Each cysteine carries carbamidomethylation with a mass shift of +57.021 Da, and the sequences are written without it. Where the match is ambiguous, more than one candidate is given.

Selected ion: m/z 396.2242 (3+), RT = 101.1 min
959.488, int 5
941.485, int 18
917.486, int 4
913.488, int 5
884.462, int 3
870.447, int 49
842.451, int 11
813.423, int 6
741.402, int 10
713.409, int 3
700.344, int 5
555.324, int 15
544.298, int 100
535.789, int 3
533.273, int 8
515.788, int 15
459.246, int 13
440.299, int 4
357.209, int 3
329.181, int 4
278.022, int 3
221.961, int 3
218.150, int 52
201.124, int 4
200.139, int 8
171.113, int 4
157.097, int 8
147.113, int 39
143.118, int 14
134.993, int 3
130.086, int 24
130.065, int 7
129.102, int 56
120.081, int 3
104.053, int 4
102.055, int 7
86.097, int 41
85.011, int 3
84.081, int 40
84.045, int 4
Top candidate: VGIIRDWEAK
Confidence in the match: confident
Lower-ranked matches: none
Modified residues: none | Molecular formula: C54H87N15O15 | Precursor mass error: +0.1 ppm | Backbone bonds with an ion: 6 of 9 | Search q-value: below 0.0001 | Protein match: Small ribosomal subunit protein uS3 (rpsC, P66552) | Protein positions: 12-21 | Observed mass: 1185.651 Da | Order taken from the database: I4-D6, W7-E8
Fragment assignments: {"imm E-H2O": 84.05, "imm K-NH3": 84.08, "imm L/I": 86.10, "imm E": 102.06, "a2": 129.10, "y1-NH3": 130.09, "GI-CO internal": 143.12, "y1": 147.11, "b2": 157.10, "GI internal": 171.11, "y2-H2O": 200.14, "y2-NH3": 201.12, "y2": 218.15, "y3-H2O": 329.18, "GIIR internal": 440.30, "y7^2+": 459.25, "y8^2+": 515.79, "y4": 533.27, "y9-NH3^2+": 535.79, "y9^2+": 544.30, "y7": 917.49}

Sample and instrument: The sample material stems from Staphylococcus aureus. Conditions of this sample: material: cytoplasmic proteins; method: label-free nanoLC-MS/MS. Peptides were produced with trypsin as the protease.